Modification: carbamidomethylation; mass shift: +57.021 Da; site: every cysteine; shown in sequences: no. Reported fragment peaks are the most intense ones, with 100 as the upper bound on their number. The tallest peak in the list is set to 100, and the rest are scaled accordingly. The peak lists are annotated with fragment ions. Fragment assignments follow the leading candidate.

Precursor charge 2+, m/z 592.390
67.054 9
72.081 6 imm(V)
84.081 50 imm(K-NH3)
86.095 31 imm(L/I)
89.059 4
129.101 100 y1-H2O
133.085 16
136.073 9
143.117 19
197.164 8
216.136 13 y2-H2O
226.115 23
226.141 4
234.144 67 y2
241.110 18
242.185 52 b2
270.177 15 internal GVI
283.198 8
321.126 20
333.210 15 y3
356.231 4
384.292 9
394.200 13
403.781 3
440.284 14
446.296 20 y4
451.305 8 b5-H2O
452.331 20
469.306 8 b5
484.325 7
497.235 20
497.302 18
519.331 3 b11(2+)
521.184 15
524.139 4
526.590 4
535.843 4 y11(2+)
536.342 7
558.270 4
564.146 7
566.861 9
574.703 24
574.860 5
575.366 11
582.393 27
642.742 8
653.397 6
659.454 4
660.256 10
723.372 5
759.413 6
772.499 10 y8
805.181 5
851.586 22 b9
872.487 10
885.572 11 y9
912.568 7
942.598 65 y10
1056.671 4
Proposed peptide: LKGLGGVILVSK 99%
Elemental formula: C55H102N14O14; Calculated mass: 1182.7700 Da; Intensity explained: 54%; Bonds covered: 9 of 11; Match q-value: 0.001; Protein: Isoaspartyl peptidase/L-asparaginase (ASRGL1, A0A3Q2GZX4); Protein's organism: Equus caballus; Order not fixed by the main ion series: G6-I8

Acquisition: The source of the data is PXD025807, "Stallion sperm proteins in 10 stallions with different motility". The origin of the sample is Equus caballus. Experimental condition: material: spermatozoa; method: reversed-phase UHPLC, positive ESI, Q-TOF, auto MS/MS, label-free. Proteins were subjected to digestion with trypsin. The spectra were recorded with CID fragmentation.